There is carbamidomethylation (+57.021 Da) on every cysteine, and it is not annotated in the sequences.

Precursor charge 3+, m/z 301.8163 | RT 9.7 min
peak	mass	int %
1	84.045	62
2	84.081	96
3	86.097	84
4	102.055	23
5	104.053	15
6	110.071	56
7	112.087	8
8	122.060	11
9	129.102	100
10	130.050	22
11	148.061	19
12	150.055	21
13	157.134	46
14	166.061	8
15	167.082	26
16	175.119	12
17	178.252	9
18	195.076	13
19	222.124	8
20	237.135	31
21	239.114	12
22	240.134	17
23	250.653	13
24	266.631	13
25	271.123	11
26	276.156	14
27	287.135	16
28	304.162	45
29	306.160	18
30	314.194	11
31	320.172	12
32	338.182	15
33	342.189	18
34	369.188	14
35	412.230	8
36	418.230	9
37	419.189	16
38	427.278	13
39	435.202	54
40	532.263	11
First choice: KENPMRE
ID confidence: confident
Molecular formula: C36H62N12O13S
Cleavages seen: 4 of 6
Protein's organism: Homo sapiens
Order not shown by the fragments: K1-N3
Interpreted peaks: imm(E-H2O) 84.05, imm(K-NH3) 84.08, imm(E) 102.06, imm(M) 104.05, imm(R-NH3) 112.09, y1-H2O 130.05, y1 148.06, b2-H2O 240.13, y4 2+ 266.63, y2-NH3 287.14, y2 304.16, y3 435.20

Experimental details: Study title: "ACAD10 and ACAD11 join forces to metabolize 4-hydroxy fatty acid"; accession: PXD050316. Source species: Homo sapiens. Conditions of this sample: material: cell lysate affinity pull-down; extract: anti-HA pull-down. Digestion was done with Glu-C. Mass spectrometer: Orbitrap Fusion Lumos. Fragmentation method: HCD.